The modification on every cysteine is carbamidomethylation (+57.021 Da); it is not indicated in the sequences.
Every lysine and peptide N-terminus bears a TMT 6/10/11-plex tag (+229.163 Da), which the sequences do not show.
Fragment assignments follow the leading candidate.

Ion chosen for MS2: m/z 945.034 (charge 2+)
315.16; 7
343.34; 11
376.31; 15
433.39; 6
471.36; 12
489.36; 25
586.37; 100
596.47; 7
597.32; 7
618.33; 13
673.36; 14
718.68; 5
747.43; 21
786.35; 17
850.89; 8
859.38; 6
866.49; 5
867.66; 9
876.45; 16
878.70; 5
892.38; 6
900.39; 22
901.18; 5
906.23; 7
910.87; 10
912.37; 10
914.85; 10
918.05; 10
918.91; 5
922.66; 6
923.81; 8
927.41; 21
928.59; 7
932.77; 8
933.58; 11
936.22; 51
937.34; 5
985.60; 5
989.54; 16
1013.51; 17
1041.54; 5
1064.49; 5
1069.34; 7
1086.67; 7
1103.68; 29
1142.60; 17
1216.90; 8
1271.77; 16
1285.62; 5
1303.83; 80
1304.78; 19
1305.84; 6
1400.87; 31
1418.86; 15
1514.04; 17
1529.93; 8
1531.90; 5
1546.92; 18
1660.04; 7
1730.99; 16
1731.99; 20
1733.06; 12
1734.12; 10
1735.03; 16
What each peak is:
315.16  a(1)+
343.34  b(1)+
376.31  y(1)+
471.36  b(2)+
489.36  y(2)+
586.37  b(3)+
618.33  y(3)+
673.36  b(4)+
747.43  y(4)+
786.35  b(5)+
859.38  y(5)-NH3+
876.45  y(5)+
900.39  b(6)+
936.22  parent-H2O++
985.60  a(7)+
989.54  y(6)+
1013.51  b(7)+
1086.67  y(7)-NH3+
1103.68  y(7)+
1142.60  b(8)+
1216.90  y(8)+
1271.77  b(9)+
1285.62  y(9)-H2O+
1303.83  y(9)+
1304.78  y(9)+ isotope
1400.87  b(10)+
1418.86  y(10)+
1514.04  b(11)+
1529.93  y(11)-NH3+
1546.92  y(11)+
Proposed peptides:
  LQDSLNIEEELK [secure, 99%]
Molecular formula: C77[13C]8H143N17[15N]2O28; Bonds covered: 11 of 11; Source protein: Calmodulin-related protein (PAPYR_9594, A0ABQ8UCR8); Protein positions: 110-121; Species: Paratrimastix pyriformis

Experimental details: Source species: Paratrimastix pyriformis. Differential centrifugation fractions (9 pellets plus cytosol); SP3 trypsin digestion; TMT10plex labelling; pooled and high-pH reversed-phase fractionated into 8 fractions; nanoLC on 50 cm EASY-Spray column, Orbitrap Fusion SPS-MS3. Conditions of this sample: material: cells; tmt channels: differential centrifugation subcellular fractions (LOPIT). Digestion enzyme: trypsin. MS2 spectra: CID, acquired on Orbitrap Fusion. Fragment masses are of low resolution, good to about 0.5 m/z.